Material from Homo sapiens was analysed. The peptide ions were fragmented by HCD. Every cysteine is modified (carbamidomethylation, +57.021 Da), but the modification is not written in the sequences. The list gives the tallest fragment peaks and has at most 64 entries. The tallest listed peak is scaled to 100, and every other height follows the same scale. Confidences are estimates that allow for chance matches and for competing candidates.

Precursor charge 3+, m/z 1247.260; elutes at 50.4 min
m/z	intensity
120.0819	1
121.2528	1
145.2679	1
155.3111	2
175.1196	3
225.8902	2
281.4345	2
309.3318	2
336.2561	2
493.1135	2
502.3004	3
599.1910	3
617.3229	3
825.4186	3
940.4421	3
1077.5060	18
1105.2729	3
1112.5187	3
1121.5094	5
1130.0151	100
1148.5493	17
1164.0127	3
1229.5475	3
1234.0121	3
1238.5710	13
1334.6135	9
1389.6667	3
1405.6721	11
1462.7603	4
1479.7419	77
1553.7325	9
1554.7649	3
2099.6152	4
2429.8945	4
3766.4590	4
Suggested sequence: (carb)-YIIYTAMALRNKSFGSAQEFAWAHDSSEYAIR (probable, 90%)
Theoretical neutral mass: 3738.7889 Da | Cleavages seen: 8 of 31 | From protein: Coatomer subunit beta' (COPB2, P35606) | Residues: 375-406 | Precursor neutral mass: 3738.758 Da
Labelled peaks: 120.0819 is imm(F) | 175.1196 is y1 | 825.4186 is y7 | 940.4421 is y8 | 1077.5060 is y9 | 1121.5094 is y20-17^2 | 1130.0151 is y20^2 | 1148.5493 is y10 | 1334.6135 is y11 | 1405.6721 is y12